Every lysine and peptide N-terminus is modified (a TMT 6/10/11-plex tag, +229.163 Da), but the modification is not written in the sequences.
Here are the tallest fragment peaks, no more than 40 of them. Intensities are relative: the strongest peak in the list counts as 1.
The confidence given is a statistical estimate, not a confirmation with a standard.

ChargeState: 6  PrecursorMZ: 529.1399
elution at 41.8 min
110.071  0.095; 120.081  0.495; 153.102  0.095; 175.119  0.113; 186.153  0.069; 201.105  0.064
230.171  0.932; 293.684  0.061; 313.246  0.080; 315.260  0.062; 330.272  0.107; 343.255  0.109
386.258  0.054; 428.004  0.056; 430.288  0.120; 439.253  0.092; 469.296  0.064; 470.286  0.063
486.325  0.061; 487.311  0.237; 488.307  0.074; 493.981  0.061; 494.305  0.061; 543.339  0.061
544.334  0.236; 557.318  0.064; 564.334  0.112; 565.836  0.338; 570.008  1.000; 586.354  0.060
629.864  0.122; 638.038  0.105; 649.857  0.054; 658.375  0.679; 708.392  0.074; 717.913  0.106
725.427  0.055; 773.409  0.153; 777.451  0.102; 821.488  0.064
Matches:
- ISGGNDKQGFPMKQGVLTHGRVR (very strong, 99%)
Chemical formula: C130[13C]12H236N39[15N]3O37S | Matched intensity: 81% | Backbone bonds with an ion: 13 of 22 | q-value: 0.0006 | Measured neutral mass: 3168.796 Da
Assigned peaks:
110.071	H immonium
120.081	F immonium
175.119	y1
230.171	cleaved tag
315.260	a1
343.255	b1
430.288	b2
469.296	y8++
470.286	y4-NH3
486.325	int(KQ)
487.311	b3
493.981	y11+++
544.334	b4
557.318	b7-NH3++
565.836	b7++
570.008	y13+++
629.864	b8++
638.038	y15+++
649.857	b9-NH3++
658.375	b5
708.392	y6-NH3
725.427	y6
773.409	b6
821.488	y7-NH3

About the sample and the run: The study covers Homo sapiens and Rattus norvegicus. Proteins were cut into peptides with Arg-C. The instrument was Orbitrap Fusion Lumos, and the fragmentation method was HCD.